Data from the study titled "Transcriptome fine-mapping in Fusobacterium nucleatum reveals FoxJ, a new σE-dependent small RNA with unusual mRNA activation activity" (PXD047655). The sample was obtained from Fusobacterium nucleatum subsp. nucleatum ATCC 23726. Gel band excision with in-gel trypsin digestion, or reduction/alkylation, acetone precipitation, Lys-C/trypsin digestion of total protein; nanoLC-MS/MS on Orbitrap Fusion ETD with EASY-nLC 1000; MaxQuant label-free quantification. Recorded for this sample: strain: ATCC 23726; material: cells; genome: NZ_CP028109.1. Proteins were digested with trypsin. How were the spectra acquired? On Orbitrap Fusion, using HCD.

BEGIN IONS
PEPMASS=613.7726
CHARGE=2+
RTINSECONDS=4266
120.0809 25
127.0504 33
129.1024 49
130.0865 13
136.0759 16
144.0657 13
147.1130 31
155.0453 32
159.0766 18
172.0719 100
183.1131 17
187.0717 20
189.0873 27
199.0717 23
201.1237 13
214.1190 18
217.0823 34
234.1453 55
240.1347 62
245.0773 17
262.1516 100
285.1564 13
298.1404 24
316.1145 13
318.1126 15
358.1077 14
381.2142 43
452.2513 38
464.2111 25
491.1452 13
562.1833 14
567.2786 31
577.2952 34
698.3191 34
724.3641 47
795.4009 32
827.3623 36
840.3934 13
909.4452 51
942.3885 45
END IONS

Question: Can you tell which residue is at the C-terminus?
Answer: Lysine, symbol K.

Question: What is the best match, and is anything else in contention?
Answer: GNLDEMDAFSK (prob. 0.99)

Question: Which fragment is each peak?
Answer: imm(F) = 120.0809; y(1)-H2O = 129.1024; y(1)-NH3 = 130.0865; y(1) = 147.1130; b(2)-NH3 = 155.0453; b(2) = 172.0719; y(2) = 234.1453; b(3) = 285.1564; int MDA = 318.1126; y(3) = 381.2142; y(4) = 452.2513; int DEMD = 491.1452; y(5) = 567.2786; y(6) = 698.3191; y(7) = 827.3623; y(8) = 942.3885
Likely co-fragmented peptide: DTVNAFISDSR (2+), giving b(2) = 217.0823; y(2) = 262.1516; y(4) = 464.2111; y(5) = 577.2952; y(6) = 724.3641; y(7) = 795.4009; y(8) = 909.4452